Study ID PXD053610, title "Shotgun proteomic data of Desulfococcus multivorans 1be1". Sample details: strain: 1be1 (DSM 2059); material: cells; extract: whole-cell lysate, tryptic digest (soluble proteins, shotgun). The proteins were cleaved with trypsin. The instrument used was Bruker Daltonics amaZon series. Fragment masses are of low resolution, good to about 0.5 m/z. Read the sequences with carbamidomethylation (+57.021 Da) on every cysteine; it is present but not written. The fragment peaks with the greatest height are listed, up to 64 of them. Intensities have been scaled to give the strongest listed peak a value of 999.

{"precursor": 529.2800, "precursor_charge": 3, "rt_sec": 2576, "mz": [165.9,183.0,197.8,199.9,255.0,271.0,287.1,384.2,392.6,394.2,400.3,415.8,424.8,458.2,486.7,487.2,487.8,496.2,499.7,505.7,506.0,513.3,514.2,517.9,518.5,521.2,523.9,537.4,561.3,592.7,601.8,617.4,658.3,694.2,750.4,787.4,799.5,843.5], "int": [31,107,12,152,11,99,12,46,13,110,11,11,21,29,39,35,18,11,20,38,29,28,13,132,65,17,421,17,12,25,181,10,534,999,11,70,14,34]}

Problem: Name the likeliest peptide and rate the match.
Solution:
  AQALETGKPESVVEK [0.99]

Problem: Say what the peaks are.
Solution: 694.2 (y13++) | 658.3 (y12++) | 601.8 (y11++) | 199.9 (b2) | 394.2 (y7++) | 183.0 (b2-NH3) | 271.0 (b3) | 787.4 (y7) | 384.2 (b4) | 486.7 (y9++) | 505.7 (y14+++) | 458.2 (y8++) | 592.7 (y11-H2O++)

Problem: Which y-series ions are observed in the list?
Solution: y7, y8, y9, y11, y12, y13 and y14.

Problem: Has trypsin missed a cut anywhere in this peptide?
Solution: No, none.

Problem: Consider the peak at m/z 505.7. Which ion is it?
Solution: The ion at m/z 505.7 is y14+++, corresponding to the last 14 residues (QALETGKPESVVEK), charge 3+.